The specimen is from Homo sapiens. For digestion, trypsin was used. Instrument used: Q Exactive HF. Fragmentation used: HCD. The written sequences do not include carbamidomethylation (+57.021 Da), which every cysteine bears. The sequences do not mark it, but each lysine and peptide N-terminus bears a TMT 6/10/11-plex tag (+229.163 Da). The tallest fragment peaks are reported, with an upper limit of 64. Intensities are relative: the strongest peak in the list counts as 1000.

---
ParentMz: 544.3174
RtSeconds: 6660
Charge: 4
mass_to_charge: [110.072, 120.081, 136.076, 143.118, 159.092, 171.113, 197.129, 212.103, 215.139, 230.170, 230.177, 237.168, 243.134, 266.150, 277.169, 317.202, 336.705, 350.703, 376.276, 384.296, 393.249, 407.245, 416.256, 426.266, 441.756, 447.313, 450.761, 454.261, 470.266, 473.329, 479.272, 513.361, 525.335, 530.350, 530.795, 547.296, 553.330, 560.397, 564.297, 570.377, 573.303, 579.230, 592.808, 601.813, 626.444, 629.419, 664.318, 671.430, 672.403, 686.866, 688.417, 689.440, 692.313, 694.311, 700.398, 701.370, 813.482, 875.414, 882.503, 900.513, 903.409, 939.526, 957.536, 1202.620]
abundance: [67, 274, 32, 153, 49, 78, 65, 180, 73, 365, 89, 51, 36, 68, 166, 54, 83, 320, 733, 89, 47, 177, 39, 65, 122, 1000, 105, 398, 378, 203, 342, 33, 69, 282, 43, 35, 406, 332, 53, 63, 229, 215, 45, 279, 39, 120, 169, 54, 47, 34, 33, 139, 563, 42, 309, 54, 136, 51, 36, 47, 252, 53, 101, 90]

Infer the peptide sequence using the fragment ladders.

Neutral mass 2173.240 Da (precursor m/z 544.3174, 4+).

y ladder (C-terminus first), start = water + proton (19.018):
y1 376.276: +357.258 = K(+229.16)
y2 447.313: +71.037 = A
y3 560.397: +113.084 = L/I
y4 689.440: +129.043 = E
Gap between the last y ion and the whole peptide (MH+): 1484.81 = a gap that this step does not resolve

The b series is read from the N-terminus and starts from a proton (1.007):
b1 317.202: +316.195 = S with the terminal +229.16
b2 454.261: +137.059 = H
b3 553.330: +99.069 = V
b4 700.398: +147.068 = F
b5 813.482: +113.084 = L/I
b6 900.513: +87.031 = S
b7 957.536: +57.023 = G
b? 1202.620: +245.084 = tentatively M + N, order unknown

From b 1202.620, y 689.440 and the neutral mass: 283.20 = a gap that this step does not resolve

These singly charged ions give only part of the sequence: SHVFLSG(245.084 Da)(283.20 Da)ELAK. L = Leu or Ile.

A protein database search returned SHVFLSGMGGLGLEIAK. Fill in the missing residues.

Gap 245.084 -> MGG (245.083)
Gap 283.20 -> LGL (283.190)
Calculated mass 2173.233 Da; observed 2173.240 Da.

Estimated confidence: 0.99
Peaks accounted for: 110.072 immonium H, 120.081 immonium F, 143.118 internal GL-CO, 171.113 internal GL, 215.139 internal LE-CO, 230.170 intact tag, 243.134 internal LE, 277.169 b3 2+, 317.202 b1, 350.703 b4 2+, 376.276 y1, 393.249 y5-NH3 2+, 407.245 b5 2+, 426.266 a2, 441.756 b6-H2O 2+, 447.313 y2, 450.761 b6 2+, 454.261 b2, 470.266 b7-H2O 2+, 479.272 b7 2+, 525.335 a3, 553.330 b3, 560.397 y3, 564.297 b9-H2O 2+, 573.303 b9 2+, 592.808 b10-H2O 2+, 601.813 b10 2+, 671.430 y4-H2O, 672.403 a4, 686.866 b12 2+, 689.440 y4, 700.398 b4, 813.482 b5, 882.503 b6-H2O, 900.513 b6, 939.526 b7-H2O, 957.536 b7, 1202.620 b10